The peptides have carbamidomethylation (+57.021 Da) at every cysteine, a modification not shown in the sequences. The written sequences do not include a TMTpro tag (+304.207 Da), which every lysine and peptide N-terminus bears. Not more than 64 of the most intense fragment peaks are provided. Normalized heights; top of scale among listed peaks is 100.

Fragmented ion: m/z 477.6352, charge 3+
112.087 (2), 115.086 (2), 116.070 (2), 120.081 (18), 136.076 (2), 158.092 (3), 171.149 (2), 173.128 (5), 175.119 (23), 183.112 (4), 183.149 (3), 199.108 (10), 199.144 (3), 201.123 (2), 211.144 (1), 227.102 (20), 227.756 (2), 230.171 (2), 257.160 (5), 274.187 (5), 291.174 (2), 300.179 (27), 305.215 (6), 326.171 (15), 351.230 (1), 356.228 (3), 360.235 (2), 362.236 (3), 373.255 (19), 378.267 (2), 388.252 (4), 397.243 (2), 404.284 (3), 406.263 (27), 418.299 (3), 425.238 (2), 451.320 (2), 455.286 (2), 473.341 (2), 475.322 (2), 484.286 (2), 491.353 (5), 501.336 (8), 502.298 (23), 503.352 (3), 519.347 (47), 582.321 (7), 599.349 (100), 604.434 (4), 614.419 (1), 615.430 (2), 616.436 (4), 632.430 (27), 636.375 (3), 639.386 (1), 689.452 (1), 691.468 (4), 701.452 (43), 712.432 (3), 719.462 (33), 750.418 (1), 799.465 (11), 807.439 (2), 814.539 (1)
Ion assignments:
| m/z | ion |
|---|---|
| 175.12 | y1 +R |
| 274.19 | y2 +V |
| 373.26 | y3 +V |
| 502.30 | y4 +E |
| 599.35 | y5 +P |
| 300.18 | y5^2 |
| 712.43 | y6 +I |
| 799.47 | y7 +S |
| 406.26 | b1 +T |
| 519.35 | b2 +L |
| 632.43 | b3 +L |
| 719.46 | b4 +S |
| 158.09 | y1-NH3 |
| 257.16 | y2-NH3 |
| 356.23 | y3-NH3 |
| 484.29 | y4-H2O |
| 582.32 | y5-NH3 |
| 291.17 | y5-H2O^2 |
| 501.34 | b2-H2O |
| 614.42 | b3-H2O |
| 701.45 | b4-H2O |
| 814.54 | b5-H2O |
| 378.27 | a1 |
| 491.35 | a2 |
| 604.43 | a3 |
| 691.47 | a4 |
| 171.15 | int VV-CO |
| 173.13 | int LS-CO |
| 183.11 | int LS-H2O |
| 183.15 | int IP-CO |
| 199.11 | int PE-CO |
| 199.14 | int VV |
| 201.12 | int LS |
| 211.14 | int IP |
| 227.10 | int PE |
| 326.17 | int PEV |
| 425.24 | int PEVV |
| 112.09 | imm R-NH3 |
| 305.22 | intact tag |
Suggested sequence: TLLSIPEVVR (99%)
Molecular formula: C59[13C]7H116N14[15N]2O18; Share of listed intensity explained: 88%; Bonds covered: 9 of 9; Protein: Sperm-associated antigen 5 (SPAG5, Q96R06); Precursor neutral mass: 1429.884 Da

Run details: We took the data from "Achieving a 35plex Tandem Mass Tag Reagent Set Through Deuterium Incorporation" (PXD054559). The origin of the sample is Homo sapiens. Sample conditions: material: cells. The proteins were cleaved with trypsin. MS/MS fragmentation: HCD.